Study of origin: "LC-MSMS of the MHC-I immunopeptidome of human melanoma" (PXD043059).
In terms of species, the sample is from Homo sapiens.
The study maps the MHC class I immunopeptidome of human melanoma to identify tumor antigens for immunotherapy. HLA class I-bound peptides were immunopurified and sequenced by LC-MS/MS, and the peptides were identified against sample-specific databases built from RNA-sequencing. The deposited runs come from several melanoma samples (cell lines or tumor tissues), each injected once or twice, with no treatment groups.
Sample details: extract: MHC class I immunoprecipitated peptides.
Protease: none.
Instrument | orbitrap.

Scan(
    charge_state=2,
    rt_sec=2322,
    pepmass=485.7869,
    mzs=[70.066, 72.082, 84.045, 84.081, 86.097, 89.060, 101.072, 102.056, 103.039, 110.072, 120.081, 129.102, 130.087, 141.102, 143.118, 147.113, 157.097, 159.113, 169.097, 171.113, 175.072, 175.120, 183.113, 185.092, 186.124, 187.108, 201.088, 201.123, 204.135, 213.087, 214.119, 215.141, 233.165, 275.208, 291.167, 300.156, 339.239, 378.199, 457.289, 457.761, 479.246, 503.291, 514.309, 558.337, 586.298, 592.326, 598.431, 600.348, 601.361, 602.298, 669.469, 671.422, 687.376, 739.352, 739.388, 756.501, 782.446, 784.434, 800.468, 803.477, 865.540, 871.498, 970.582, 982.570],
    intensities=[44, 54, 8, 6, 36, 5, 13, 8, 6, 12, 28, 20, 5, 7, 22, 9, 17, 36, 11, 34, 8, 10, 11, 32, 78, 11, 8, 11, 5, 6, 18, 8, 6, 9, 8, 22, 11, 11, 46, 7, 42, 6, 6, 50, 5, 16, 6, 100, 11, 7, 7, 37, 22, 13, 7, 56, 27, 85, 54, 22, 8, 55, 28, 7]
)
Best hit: VAEITPKGR
Posterior probability: 99%
Modified residues: none
Elemental formula: C42H75N13O13
Theoretical neutral mass: 969.5607 Da
Bonds covered: 6 of 8
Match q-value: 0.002
Protein's organism: Homo sapiens
What each peak is:
y1 +R 175.120
y4 +PKG 457.289
y5 +T 558.337
y6 +I 671.422
y7 +E 800.468
y8 +A 871.498
b2 +VA 171.113
b3 +E 300.156
y7-H2O 782.446
a2 143.118
immonium P 70.066
immonium V 72.082
immonium E-H2O 84.045
immonium K-NH3 84.081
immonium L/I 86.097
immonium E 102.056